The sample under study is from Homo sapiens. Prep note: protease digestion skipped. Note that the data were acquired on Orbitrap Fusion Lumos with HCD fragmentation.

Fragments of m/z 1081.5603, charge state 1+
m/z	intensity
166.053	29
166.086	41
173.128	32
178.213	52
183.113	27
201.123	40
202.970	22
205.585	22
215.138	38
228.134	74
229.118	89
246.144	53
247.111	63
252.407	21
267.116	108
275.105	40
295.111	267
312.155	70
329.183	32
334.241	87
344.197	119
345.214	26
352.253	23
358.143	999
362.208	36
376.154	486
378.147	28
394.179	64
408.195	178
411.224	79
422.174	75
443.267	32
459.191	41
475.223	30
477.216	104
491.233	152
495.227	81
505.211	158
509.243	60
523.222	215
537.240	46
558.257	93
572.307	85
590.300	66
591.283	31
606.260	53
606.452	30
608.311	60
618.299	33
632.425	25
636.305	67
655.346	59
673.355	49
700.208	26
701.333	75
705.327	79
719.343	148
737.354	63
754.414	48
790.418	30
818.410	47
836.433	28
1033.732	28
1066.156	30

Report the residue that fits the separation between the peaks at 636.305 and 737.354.
The residue matching the gap of 101.049 is threonine (T), residue mass 101.048.

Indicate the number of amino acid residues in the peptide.
The peptide has 9 residues.

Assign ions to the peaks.
246.144: y2 | 345.214: y3 | 229.118: b2 | 376.154: b3 | 523.222: b4 | 636.305: b5 | 737.354: b6 | 228.134: y2-H2O | 312.155: b3-CH4SO | 505.211: b4-H2O | 572.307: b5-CH4SO | 618.299: b5-H2O | 673.355: b6-CH4SO | 719.343: b6-H2O | 818.410: b7-H2O | 201.123: a2 | 495.227: a4 | 608.311: a5 | 329.183: int. TVQ | 344.197: int. FLT-H2O | 362.208: int. FLT | 394.179: int. VM[+15.9949]F | 408.195: int. M[+15.9949]FL | 509.243: int. M[+15.9949]FLT

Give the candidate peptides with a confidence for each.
{"EVM[+15.9949]FLTVQV": "very high, 99%"}

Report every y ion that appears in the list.
y2 and y3.